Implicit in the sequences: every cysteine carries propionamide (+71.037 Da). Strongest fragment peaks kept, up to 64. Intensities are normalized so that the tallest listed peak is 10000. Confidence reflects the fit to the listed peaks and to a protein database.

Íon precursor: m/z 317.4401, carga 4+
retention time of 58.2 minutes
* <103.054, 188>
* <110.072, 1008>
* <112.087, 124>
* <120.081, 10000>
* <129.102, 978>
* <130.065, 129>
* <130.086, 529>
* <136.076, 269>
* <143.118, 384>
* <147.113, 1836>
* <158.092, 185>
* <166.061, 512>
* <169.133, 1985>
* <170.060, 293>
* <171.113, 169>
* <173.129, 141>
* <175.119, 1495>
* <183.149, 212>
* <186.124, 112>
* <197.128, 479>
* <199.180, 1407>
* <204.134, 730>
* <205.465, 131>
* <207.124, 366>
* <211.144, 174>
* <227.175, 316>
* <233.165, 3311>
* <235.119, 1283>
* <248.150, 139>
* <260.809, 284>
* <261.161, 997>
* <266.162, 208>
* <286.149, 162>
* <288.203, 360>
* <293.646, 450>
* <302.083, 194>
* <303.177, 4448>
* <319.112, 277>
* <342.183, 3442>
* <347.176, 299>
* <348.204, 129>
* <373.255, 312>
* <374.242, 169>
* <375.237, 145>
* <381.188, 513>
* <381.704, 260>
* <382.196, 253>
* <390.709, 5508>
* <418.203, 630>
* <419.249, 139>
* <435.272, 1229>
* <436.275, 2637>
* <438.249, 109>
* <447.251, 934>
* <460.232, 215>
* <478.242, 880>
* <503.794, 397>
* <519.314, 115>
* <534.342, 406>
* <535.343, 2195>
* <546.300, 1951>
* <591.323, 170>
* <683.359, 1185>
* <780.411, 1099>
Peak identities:
* 175.119 = y1 +R
* 303.177 = y2 +Q
* 418.203 = y3 +D
* 546.300 = y4 +K
* 683.359 = y5 +H
* 342.183 = y5++
* 780.411 = y6 +P
* 390.709 = y6++
* 260.809 = y6+++
* 447.251 = y7++ +L
* 503.794 = y8++ +L
* 261.161 = b2 +LF
* 374.242 = b3 +L
* 158.092 = y1-NH3
* 286.149 = y2-NH3
* 381.704 = y6-H2O++
* 382.196 = y6-NH3++
* 438.249 = y7-H2O++
* 233.165 = a2
* 183.149 = int(LP-CO)
* 199.180 = int(LL-CO)
* 207.124 = int(PH-CO)
* 211.144 = int(LP)
* 227.175 = int(LL)
* 235.119 = int(PH)
* 266.162 = int(HK)
* 348.204 = int(LPH)
* 381.188 = int(HKD)
* 478.242 = int(PHKD)
* 110.072 = imm(H)
* 112.087 = imm(R-NH3)
* 120.081 = imm(F)
Proposed peptide: LFLLPHKDQR
Match probability: 0.99
Other candidates: nothing close
Modified residues: none
Formula: C59H95N17O14
Monoisotopic mass: 1265.7244 Da
Matched intensity: 71%
Bond coverage: 8 of 9
From protein: FACT complex subunit SSRP1 (SSRP1, Q08945)
Residues: 242-251
Observed mass: 1265.731 Da
Order taken from the database: L1-F2

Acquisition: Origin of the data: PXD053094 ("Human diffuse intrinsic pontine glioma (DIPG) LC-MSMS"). Taxonomy: Homo sapiens. Whole-cell lysates of DIPG cells immunoprecipitated with anti-Flag affinity gel, eluates run on SDS-PAGE, Coomassie-stained bands excised, in-gel digested and analysed by LC-MS/MS on a Q Exactive HF; database search against human UniProt at 1% FDR. Sample conditions: material: anti-Flag immunoprecipitate from whole-cell lysate; extract: Flag affinity pull-down, SDS-PAGE gel bands. The enzyme used for digestion was trypsin. Tandem mass spectra were obtained on Q Exactive HF by means of HCD fragmentation.